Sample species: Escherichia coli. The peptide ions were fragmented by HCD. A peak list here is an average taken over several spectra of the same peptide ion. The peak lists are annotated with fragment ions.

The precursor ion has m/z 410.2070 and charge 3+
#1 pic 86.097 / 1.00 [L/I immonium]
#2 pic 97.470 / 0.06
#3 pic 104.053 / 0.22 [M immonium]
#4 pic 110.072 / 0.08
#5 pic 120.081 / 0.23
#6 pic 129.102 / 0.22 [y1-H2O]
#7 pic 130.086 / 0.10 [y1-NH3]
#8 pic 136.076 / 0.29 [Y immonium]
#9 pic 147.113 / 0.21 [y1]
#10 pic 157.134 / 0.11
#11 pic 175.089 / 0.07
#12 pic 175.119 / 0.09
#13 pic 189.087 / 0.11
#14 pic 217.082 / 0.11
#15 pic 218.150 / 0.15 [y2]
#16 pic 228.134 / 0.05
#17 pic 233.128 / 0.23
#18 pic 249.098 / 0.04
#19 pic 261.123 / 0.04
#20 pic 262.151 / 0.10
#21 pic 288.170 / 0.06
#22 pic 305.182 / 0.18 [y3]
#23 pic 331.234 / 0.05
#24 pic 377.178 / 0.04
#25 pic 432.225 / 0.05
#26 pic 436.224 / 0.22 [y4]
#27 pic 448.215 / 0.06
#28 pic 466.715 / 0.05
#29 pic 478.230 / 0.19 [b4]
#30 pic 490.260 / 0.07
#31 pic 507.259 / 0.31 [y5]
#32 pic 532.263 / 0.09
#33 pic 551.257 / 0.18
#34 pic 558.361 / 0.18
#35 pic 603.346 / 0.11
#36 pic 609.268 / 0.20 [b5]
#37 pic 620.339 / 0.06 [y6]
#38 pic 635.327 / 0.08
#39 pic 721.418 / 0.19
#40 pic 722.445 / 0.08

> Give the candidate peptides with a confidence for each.
KYADMLAMSAK (almost certain, 99%)